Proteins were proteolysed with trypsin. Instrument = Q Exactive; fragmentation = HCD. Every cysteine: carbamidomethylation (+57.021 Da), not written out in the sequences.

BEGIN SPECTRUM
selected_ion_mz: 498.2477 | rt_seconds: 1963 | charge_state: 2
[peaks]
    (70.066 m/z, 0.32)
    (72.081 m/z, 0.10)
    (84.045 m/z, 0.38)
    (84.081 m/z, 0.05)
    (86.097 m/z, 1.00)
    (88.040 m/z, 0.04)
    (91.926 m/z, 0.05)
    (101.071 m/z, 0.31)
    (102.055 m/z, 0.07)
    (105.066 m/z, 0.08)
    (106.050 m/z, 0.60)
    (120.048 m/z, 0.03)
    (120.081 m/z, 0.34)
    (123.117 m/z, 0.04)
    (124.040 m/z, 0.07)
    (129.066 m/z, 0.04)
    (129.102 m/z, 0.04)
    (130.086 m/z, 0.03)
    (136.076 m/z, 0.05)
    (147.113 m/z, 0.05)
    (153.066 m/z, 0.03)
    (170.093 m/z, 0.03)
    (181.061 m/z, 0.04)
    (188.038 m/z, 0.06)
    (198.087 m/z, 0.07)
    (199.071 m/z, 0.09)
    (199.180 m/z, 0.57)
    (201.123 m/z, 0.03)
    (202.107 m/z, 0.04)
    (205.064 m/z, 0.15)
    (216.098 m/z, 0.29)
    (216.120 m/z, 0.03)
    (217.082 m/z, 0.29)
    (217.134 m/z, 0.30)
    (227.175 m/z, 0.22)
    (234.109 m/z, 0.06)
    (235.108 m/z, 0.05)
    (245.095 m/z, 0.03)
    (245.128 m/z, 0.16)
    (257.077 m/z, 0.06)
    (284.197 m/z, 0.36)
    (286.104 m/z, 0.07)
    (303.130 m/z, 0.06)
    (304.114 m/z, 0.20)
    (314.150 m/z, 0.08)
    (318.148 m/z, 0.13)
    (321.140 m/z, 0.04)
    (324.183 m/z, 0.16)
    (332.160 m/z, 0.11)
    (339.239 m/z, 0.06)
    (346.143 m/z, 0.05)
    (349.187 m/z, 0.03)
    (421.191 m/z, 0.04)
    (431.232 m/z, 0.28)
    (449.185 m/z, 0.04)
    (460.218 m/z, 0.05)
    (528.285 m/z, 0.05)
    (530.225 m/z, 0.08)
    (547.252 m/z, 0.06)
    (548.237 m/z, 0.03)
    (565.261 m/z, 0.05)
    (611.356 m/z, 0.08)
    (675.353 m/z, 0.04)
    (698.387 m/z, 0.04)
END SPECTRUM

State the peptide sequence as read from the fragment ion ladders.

With m/z 498.2477 and charge 2+, the precursor has a neutral mass of 994.481 Da.

y ladder (C-terminus first), start = water + proton (19.018):
y1 106.050: +87.032 = S
y2 234.109: +128.059 = Q
y3 321.140: +87.031 = S
y5 565.261: +244.121 = a gap (could be F + P, or L/I + M, in either order)
From the last y ion to the whole peptide (MH+): 430.23 = residues not identified by this step

b series, N-terminal residue first, counted from a proton (1.007):
b2 227.175: +226.168 = possibly L/I + L/I
b3 284.197: +57.022 = G
b4 431.232: +147.035 = M(+15.99)
b5 528.285: +97.053 = P
b6 675.353: +147.068 = F
Difference between MH+ less water and the last b ion: 302.12 = residues not identified by this step

Result: [gap 226.168]GM(+15.99)PFSQS, incomplete where a mass is shown.

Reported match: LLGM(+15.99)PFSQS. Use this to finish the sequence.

226.168 Da is LL, whose residues add up to 226.168.
Its calculated mass is 994.479 Da, and the precursor gives 994.481.

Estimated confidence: near certain, 99%
Matched peaks: imm. P at 70.066 | imm. Q-NH3 at 84.045 | imm. L/I at 86.097 | y1-H2O at 88.040 | imm. Q at 101.071 | y1 at 106.050 | imm. F at 120.081 | a2 at 199.180 | internal GM(+15.99) at 205.064 | y2-H2O at 216.098 | y2-NH3 at 217.082 | internal PF-CO at 217.134 | b2 at 227.175 | y2 at 234.109 | internal FS at 235.108 | internal M(+15.99)P at 245.095 | internal PF at 245.128 | b3 at 284.197 | y3-H2O at 303.130 | y3-NH3 at 304.114 | internal PFS-H2O at 314.150 | internal LGM(+15.99) at 318.148 | y3 at 321.140 | internal PFS at 332.160 | b4 at 431.232 | internal GM(+15.99)PF at 449.185 | internal PFSQ at 460.218 | b5 at 528.285 | y5-H2O at 547.252 | y5-NH3 at 548.237 | y5 at 565.261 | b6-CH4SO at 611.356 | b6 at 675.353 | b7-CH4SO at 698.387